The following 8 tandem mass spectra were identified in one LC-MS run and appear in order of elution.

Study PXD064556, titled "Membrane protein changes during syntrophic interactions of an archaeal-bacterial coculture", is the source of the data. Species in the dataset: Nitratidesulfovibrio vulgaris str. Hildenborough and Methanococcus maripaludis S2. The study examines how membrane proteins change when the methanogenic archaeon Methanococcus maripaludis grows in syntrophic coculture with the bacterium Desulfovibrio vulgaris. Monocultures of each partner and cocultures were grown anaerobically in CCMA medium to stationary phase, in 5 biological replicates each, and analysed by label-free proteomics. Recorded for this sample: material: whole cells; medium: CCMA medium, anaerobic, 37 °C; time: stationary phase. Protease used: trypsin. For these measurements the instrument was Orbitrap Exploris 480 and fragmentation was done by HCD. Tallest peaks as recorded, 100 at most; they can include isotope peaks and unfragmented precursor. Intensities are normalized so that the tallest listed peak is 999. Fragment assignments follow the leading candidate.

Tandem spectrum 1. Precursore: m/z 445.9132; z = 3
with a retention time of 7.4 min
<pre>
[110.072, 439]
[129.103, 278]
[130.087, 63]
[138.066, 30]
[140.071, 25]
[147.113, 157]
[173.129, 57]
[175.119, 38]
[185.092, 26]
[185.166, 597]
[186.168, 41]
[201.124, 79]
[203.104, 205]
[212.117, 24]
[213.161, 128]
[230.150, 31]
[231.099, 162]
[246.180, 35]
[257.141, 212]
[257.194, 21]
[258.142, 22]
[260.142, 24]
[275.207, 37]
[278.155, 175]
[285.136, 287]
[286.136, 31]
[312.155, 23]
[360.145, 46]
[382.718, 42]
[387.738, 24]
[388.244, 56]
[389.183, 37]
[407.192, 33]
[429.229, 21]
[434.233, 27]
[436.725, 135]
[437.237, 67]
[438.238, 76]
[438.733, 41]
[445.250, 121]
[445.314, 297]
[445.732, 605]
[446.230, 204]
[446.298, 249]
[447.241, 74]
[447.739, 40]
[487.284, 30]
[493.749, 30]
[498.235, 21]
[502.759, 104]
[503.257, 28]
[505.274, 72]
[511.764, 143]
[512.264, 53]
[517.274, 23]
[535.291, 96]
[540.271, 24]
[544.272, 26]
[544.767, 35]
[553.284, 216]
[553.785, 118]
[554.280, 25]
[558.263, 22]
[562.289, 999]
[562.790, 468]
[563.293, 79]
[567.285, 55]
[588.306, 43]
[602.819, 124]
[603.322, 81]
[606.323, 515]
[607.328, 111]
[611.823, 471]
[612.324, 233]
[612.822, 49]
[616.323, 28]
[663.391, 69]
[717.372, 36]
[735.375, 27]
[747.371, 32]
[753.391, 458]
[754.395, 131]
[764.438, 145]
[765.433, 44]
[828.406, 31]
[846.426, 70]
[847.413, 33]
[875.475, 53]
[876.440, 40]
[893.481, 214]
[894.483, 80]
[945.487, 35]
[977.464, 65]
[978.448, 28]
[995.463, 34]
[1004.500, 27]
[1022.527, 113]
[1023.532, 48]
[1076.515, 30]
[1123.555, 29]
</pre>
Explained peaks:
mz,ion
147.11,y1
278.16,y2
407.19,y3
535.29,y4
663.39,y5
764.44,y6
382.72,y6++
893.48,y7
1022.53,y8
511.76,y8++
562.29,y9++
611.82,y10++
213.16,b2
129.10,y1-H2O
130.09,y1-NH3
260.14,y2-H2O
389.18,y3-H2O
875.48,y7-H2O
438.24,y7-H2O++
438.73,y7-NH3++
1004.50,y8-H2O
502.76,y8-H2O++
553.28,y9-H2O++
602.82,y10-H2O++
554.28,b5-H2O
185.17,a2
173.13,int(VT-CO)
201.12,int(VT)
203.10,int(TE-CO)
230.15,int(TK)
231.10,int(TE)
186.17,a2 isotope
503.26,y8-H2O++ isotope
512.26,y8++ isotope
553.79,y9-H2O++ isotope
562.79,y9++ isotope
563.29,y9++ 2nd isotope
603.32,y10-H2O++ isotope
612.32,y10++ isotope
612.82,y10++ 2nd isotope
894.48,y7 isotope
1023.53,y8 isotope
Suggested sequence: IVTEETKKEMK (prob. 0.99)
Error: +4.6 ppm
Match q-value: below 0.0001

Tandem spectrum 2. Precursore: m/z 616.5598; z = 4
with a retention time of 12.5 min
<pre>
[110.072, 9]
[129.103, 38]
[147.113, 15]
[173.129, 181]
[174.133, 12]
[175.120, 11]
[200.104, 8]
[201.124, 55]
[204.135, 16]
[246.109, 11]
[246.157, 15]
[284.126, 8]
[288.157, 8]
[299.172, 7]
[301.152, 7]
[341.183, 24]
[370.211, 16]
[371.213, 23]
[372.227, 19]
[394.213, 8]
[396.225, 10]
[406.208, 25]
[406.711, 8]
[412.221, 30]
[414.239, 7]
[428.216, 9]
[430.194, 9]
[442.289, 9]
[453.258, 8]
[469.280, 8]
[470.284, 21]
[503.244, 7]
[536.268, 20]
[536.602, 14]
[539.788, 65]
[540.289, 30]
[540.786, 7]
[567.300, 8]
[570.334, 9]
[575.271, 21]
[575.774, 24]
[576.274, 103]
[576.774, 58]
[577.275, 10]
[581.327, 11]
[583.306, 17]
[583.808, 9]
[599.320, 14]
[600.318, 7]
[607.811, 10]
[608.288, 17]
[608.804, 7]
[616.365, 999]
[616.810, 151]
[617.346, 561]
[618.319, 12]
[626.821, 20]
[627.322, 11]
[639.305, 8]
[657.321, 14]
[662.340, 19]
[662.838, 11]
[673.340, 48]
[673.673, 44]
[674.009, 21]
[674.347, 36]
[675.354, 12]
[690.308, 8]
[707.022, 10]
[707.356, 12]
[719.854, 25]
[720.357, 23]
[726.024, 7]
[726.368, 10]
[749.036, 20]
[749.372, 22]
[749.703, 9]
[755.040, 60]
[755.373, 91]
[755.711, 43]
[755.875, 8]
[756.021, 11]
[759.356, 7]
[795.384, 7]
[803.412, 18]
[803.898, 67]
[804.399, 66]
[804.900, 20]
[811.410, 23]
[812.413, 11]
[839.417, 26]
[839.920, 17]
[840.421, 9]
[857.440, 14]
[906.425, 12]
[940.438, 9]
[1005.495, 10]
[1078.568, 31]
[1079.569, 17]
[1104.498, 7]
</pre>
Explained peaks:
mz,ion
147.11,y1
204.14,y2
372.23,y4
811.41,y9
406.21,y9++
1078.57,y12
539.79,y12++
583.31,y13++
626.82,y14++
662.34,y15++
719.85,y16++
755.37,y17++
803.90,y18++
536.27,y18+++
839.42,y19++
673.34,y22+++
707.02,y23+++
726.02,y24+++
755.04,y25+++
201.12,b2
288.16,b3
857.44,b9
129.10,y1-H2O
599.32,y7-H2O
657.32,y8-NH3
795.38,y18-NH3++
428.22,b5-H2O
173.13,a2
246.11,int(SGT)
284.13,int(PAD)
341.18,int(PDK)
412.22,int(PDKA)
110.07,immonium H
174.13,a2 isotope
406.71,y9++ isotope
536.60,y18+++ isotope
540.29,y12++ isotope
540.79,y12++ 2nd isotope
583.81,y13++ isotope
600.32,y7-H2O isotope
627.32,y14++ isotope
662.84,y15++ isotope
673.67,y22+++ isotope
674.01,y22+++ 2nd isotope
674.35,y22+++ 3rd isotope
707.36,y23+++ isotope
720.36,y16++ isotope
755.88,y17++ isotope
804.40,y18++ isotope
804.90,y18++ 2nd isotope
812.41,y9 isotope
839.92,y19++ isotope
840.42,y19++ 2nd isotope
1079.57,y12 isotope
Suggested sequence: SLSGTPDKAPADASSPGLHGGTSPAGK (prob. 0.99)
Error: +2.6 ppm
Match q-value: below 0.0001

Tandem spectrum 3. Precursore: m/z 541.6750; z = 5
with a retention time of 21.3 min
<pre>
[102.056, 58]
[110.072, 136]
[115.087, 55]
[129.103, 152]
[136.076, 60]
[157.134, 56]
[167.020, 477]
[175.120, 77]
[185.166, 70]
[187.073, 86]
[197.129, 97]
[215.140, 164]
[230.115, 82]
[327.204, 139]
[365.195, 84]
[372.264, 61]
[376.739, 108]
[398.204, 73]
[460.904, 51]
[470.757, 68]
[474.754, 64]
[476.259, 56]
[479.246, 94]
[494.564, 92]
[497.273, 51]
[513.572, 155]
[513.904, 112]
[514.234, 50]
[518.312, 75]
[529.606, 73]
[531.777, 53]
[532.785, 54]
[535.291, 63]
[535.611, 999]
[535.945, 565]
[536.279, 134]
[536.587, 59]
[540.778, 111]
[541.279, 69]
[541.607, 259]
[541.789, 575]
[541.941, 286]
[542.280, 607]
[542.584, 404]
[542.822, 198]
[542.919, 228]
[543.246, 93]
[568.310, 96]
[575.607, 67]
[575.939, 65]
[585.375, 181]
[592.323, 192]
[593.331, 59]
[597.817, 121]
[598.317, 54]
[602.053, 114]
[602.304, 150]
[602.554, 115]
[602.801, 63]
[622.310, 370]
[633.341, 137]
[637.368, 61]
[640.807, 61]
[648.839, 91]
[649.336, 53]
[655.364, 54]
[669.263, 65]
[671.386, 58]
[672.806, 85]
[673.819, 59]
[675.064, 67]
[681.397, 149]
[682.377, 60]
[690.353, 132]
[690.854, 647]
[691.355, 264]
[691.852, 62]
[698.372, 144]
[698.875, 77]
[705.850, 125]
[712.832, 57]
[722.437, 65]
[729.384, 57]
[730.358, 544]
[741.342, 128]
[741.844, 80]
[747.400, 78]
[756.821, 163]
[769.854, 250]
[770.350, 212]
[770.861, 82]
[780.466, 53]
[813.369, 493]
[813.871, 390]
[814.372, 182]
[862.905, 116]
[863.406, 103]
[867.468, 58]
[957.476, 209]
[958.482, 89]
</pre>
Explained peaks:
mz,ion
175.12,y1
592.32,y6
729.38,y7
365.20,y7++
957.48,y9
479.25,y9++
640.81,y12++
712.83,y14++
741.34,y15++
494.56,y15+++
769.85,y16++
513.57,y16+++
813.37,y17++
862.91,y18++
575.61,y18+++
187.07,b2
867.47,b9
398.20,int(PDGK)
497.27,int(PDGKV)
568.31,int(PDGKVA)
102.06,immonium E
110.07,immonium H
513.90,y16+++ isotope
514.23,y16+++ 2nd isotope
575.94,y18+++ isotope
593.33,y6 isotope
741.84,y15++ isotope
770.35,y16++ isotope
813.87,y17++ isotope
814.37,y17++ 2nd isotope
863.41,y18++ isotope
958.48,y9 isotope
Suggested sequence: ADIPDGKVAIVSGGGSGHEPMHGGFVGR (prob. 0.99)
Error: +7.3 ppm
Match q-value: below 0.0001

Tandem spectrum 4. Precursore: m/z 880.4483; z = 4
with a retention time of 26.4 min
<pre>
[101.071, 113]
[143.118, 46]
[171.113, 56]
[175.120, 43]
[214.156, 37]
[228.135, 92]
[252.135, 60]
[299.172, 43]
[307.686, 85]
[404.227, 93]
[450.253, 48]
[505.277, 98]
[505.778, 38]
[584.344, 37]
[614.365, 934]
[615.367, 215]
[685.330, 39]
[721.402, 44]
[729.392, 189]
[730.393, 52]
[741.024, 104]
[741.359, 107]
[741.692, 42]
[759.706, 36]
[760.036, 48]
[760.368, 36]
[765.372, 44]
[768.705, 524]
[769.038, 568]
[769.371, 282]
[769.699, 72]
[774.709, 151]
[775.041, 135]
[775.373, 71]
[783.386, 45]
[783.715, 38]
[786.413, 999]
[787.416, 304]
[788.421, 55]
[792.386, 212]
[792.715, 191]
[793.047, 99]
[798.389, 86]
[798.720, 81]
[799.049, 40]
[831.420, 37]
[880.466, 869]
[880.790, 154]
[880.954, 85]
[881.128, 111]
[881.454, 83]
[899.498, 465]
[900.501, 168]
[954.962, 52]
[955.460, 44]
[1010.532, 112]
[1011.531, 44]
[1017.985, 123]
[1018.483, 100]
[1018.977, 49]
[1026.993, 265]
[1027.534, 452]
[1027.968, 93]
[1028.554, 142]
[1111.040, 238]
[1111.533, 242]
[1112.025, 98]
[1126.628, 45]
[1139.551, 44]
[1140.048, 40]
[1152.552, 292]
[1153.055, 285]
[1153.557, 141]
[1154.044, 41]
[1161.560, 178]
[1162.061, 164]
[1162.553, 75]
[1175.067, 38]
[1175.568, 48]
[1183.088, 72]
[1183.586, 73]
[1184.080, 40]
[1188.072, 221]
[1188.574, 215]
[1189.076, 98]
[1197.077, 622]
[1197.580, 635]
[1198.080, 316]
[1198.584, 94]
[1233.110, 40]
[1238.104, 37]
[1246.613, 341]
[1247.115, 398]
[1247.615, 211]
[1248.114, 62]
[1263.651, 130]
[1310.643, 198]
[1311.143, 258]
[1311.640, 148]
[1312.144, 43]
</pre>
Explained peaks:
mz,ion
175.12,y1
404.23,y3
614.37,y5
307.69,y5++
729.39,y6
786.41,y7
899.50,y8
450.25,y8++
1126.63,y10
171.11,b2
584.34,b6
721.40,b7
765.37,b15++
954.96,b18++
1026.99,b20++
1111.04,b22++
741.02,b22+++
1161.56,b23++
774.71,b23+++
1197.08,b24++
798.39,b24+++
1246.61,b25++
1310.64,b26++
299.17,y5-NH3++
1010.53,y9-NH3
505.28,y9-H2O++
1017.99,b20-H2O++
1152.55,b23-H2O++
1188.07,b24-H2O++
143.12,a2
228.14,int(VQ)
101.07,immonium Q
505.78,y9-H2O++ isotope
615.37,y5 isotope
730.39,y6 isotope
741.36,b22+++ isotope
741.69,b22+++ 2nd isotope
775.04,b23+++ isotope
775.37,b23+++ 2nd isotope
787.42,y7 isotope
788.42,y7 2nd isotope
798.72,b24+++ isotope
799.05,b24+++ 2nd isotope
900.50,y8 isotope
955.46,b18++ isotope
1011.53,y9-NH3 isotope
1018.48,b20-H2O++ isotope
1018.98,b20-H2O++ 2nd isotope
1111.53,b22++ isotope
1153.06,b23-H2O++ isotope
1153.56,b23-H2O++ 2nd isotope
1162.06,b23++ isotope
1162.55,b23++ 2nd isotope
1188.57,b24-H2O++ isotope
1189.08,b24-H2O++ 2nd isotope
1197.58,b24++ isotope
1198.08,b24++ 2nd isotope
1198.58,b24++ 3rd isotope
1247.12,b25++ isotope
1247.62,b25++ 2nd isotope
1248.11,b25++ 3rd isotope
1311.14,b26++ isotope
1311.64,b26++ 2nd isotope
1312.14,b26++ 3rd isotope
Suggested sequence: IGKDGIHGATFSSEELHEGSPATAVQIGDPITQR (prob. 0.99)
Error: +5.8 ppm
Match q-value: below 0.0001

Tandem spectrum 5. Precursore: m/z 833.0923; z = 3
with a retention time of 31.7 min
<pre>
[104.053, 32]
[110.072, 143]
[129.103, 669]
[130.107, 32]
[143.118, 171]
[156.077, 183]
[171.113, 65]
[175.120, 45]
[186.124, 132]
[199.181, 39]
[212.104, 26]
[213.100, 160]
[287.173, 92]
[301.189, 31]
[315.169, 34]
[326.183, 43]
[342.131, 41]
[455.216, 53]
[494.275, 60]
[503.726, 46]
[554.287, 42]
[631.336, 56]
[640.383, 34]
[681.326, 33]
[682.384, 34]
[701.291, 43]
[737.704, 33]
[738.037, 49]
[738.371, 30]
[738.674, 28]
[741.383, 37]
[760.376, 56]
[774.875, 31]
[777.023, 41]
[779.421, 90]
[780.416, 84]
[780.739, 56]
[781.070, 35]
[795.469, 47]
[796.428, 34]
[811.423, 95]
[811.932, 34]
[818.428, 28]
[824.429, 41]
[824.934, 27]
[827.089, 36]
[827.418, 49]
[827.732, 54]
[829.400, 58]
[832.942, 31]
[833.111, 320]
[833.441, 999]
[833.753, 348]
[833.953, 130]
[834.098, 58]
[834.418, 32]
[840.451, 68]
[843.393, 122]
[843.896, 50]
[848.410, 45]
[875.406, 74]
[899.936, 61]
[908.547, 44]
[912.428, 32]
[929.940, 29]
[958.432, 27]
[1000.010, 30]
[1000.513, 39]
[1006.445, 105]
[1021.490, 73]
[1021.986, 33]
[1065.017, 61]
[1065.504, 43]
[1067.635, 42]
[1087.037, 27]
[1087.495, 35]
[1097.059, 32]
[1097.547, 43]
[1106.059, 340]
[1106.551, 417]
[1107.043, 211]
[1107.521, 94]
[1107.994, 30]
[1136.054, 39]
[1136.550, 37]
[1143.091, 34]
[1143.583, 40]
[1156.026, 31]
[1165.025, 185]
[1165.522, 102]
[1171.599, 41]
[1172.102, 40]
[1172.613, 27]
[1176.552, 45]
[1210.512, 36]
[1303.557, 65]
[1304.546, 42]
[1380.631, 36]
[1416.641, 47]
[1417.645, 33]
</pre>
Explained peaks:
mz,ion
156.08,y1
213.10,y2
326.18,y3
701.29,y6
829.40,y7
958.43,y8
1303.56,y11
1416.64,y12
1000.01,y17++
1106.06,y19++
737.70,y19+++
287.17,b3
741.38,b7
840.45,b8
1143.09,b20++
1171.60,b21++
1097.06,y19-H2O++
1097.55,y19-NH3++
827.09,p-H2O+++
342.13,int(PDE)
455.22,int(PDEI)
554.29,int(PDEIV)
682.38,int(PDEIVK)
104.05,immonium M
110.07,immonium H
738.04,y19+++ isotope
738.37,y19+++ 2nd isotope
827.42,p-H2O+++ isotope
1000.51,y17++ isotope
1106.55,y19++ isotope
1107.04,y19++ 2nd isotope
1143.58,b20++ isotope
1172.10,b21++ isotope
1172.61,b21++ 2nd isotope
1417.65,y12 isotope
Suggested sequence: TGKPDEIVKILSEEEKDEMIGH (prob. 0.99)
Error: +5.3 ppm
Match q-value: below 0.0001
Likely also present: AVDGDGWLHSGDLGIMDEHGYVR (3+, m/z 833.72): b2 171.11, y1 175.12, y4 494.28, y5 631.34, y6 760.38, y7 875.41, y8 1006.45, y10 1176.55, b12 1210.51, b14 1380.63

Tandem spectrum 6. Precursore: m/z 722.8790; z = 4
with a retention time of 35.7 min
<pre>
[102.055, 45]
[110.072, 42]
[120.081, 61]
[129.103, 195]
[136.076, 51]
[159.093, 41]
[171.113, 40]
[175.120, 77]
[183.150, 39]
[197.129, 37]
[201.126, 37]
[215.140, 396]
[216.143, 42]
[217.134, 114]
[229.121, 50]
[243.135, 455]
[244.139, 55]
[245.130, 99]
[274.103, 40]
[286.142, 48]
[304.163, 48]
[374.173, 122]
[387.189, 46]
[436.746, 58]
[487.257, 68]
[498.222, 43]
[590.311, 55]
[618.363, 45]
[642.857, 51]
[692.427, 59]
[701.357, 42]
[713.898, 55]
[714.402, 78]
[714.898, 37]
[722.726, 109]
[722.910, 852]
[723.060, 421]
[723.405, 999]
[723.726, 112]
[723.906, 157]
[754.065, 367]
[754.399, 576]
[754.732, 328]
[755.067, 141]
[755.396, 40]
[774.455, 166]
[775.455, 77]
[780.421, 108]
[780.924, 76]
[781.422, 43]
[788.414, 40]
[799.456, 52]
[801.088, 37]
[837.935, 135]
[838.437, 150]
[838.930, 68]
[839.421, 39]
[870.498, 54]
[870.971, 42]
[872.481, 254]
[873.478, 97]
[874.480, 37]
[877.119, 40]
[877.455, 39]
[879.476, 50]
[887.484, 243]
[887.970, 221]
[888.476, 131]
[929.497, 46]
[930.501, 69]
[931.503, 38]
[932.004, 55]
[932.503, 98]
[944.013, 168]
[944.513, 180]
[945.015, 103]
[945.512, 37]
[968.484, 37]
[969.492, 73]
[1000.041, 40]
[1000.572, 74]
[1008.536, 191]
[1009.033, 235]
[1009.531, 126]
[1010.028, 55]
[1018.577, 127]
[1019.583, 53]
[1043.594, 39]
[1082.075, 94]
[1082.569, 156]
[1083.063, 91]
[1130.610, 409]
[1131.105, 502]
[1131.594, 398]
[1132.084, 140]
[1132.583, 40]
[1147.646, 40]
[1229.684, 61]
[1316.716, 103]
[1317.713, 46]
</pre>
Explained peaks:
mz,ion
175.12,y1
590.31,y6
872.48,y9
436.75,y9++
1000.57,y10
1147.65,y11
642.86,y12++
780.42,y14++
837.94,y15++
944.01,y17++
1008.54,y18++
1082.08,y19++
754.07,y20+++
243.14,b2
215.14,a2
274.10,int(DGT)
286.14,int(LDG)
374.17,int(PFE)
387.19,int(LDGT)
487.26,int(PFEI)
701.36,int(PFEIVD)
102.06,immonium E
110.07,immonium H
120.08,immonium F
216.14,a2 isotope
244.14,b2 isotope
754.40,y20+++ isotope
754.73,y20+++ 2nd isotope
755.07,y20+++ 3rd isotope
780.92,y14++ isotope
781.42,y14++ 2nd isotope
838.44,y15++ isotope
873.48,y9 isotope
874.48,y9 2nd isotope
944.51,y17++ isotope
945.02,y17++ 2nd isotope
945.51,y17++ 3rd isotope
1009.03,y18++ isotope
1009.53,y18++ 2nd isotope
1010.03,y18++ 3rd isotope
1082.57,y19++ isotope
1083.06,y19++ 2nd isotope
Suggested sequence: IELDGTPFEIVDFQHFKPGKGGAMVR (prob. 0.99)
Error: +6.2 ppm
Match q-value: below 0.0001

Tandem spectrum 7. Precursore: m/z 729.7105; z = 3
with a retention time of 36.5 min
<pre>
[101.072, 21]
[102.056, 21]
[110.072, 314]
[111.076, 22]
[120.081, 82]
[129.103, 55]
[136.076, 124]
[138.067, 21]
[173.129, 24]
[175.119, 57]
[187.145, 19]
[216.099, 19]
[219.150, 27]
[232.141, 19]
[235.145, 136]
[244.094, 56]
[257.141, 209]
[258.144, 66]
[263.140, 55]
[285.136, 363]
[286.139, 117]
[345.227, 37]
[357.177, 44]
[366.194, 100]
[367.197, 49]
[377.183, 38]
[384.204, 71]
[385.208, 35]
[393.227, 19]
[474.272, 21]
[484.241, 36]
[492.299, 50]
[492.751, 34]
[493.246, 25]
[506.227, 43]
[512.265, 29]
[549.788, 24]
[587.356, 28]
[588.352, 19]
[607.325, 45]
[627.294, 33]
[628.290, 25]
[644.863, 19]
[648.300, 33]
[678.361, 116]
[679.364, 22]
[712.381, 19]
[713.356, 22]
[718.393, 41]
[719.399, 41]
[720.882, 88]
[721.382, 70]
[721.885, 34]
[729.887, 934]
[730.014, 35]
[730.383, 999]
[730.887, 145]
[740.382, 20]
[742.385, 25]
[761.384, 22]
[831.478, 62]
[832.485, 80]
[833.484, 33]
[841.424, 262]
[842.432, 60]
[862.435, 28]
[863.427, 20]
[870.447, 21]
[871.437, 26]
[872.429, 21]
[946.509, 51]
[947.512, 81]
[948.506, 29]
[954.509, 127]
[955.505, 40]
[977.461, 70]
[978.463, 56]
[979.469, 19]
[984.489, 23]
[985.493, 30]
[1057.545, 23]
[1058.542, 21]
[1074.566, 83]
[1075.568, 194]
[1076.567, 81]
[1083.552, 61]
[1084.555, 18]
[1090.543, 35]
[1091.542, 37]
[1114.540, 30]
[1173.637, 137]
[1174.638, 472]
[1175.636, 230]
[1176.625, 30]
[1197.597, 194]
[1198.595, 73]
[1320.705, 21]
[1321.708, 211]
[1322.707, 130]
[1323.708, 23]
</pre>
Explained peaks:
mz,ion
175.12,y1
648.30,y5
761.38,y6
862.44,y7
977.46,y8
1090.54,y9
216.10,b2
742.39,b6
870.45,b7
984.49,b8
492.75,b8++
484.24,b8-NH3++
101.07,a1
102.06,immonium E
978.46,y8 isotope
979.47,y8 2nd isotope
1091.54,y9 isotope
Suggested sequence: QSRQELQNLLDTLNEETR (prob. 0.90)
Error: +7.7 ppm
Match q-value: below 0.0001
Likely also present: HFVQDLMLELGR (2+, m/z 729.39): y2 232.14, b2 285.14, y3 345.23, b3 384.20, y4 474.27, b4 512.27, y5 587.36, b5 627.29, y6 718.39, b6 740.38, y7 831.48, y8 946.51, y9 1074.57, y10 1173.64, y11 1320.71

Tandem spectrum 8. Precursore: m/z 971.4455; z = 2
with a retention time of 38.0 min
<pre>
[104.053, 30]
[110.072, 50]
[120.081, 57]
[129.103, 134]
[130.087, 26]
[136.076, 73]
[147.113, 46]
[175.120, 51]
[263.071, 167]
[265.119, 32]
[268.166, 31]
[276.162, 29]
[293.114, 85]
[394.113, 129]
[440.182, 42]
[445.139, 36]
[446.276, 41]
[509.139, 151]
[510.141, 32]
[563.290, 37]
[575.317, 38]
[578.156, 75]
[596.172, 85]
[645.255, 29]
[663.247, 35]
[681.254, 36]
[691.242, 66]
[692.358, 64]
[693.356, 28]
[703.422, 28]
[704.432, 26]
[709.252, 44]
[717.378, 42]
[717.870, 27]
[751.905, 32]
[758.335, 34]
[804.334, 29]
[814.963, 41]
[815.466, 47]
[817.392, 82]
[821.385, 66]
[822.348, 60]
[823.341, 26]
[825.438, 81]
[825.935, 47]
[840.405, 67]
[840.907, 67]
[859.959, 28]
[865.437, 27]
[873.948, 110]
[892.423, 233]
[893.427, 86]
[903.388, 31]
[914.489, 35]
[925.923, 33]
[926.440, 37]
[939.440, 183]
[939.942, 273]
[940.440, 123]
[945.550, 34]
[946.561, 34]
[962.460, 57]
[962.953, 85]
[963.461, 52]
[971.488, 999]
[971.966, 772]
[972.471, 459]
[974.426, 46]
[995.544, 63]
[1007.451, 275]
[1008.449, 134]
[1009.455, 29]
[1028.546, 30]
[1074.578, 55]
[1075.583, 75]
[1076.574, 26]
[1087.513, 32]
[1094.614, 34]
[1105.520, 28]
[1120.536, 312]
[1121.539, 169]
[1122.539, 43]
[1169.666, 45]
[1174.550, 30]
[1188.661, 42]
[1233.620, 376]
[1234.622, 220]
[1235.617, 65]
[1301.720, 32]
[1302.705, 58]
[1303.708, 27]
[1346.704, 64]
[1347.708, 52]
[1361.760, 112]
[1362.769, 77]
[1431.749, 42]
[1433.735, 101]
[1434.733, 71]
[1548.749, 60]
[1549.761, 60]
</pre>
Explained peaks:
mz,ion
147.11,y1
821.39,y6
892.42,y7
1007.45,y8
1120.54,y9
1233.62,y10
1346.70,y11
1433.74,y12
717.38,y12++
840.41,y14++
263.07,b2
394.11,b3
509.14,b4
596.17,b5
709.25,b6
822.35,b7
129.10,y1-H2O
130.09,y1-NH3
445.14,b4-CH4SO
578.16,b5-H2O
645.26,b6-CH4SO
691.24,b6-H2O
804.33,b7-H2O
939.44,p-CH4SO++
104.05,immonium M
510.14,b4 isotope
840.91,y14++ isotope
893.43,y7 isotope
939.94,p-CH4SO++ isotope
940.44,p-CH4SO++ 2nd isotope
1008.45,y8 isotope
1009.46,y8 2nd isotope
1121.54,y9 isotope
1122.54,y9 2nd isotope
1234.62,y10 isotope
1235.62,y10 2nd isotope
1347.71,y11 isotope
1434.73,y12 isotope
Suggested sequence: M(ox)DMDSILLDAEERMEK (prob. 0.99)
Error: +12.1 ppm
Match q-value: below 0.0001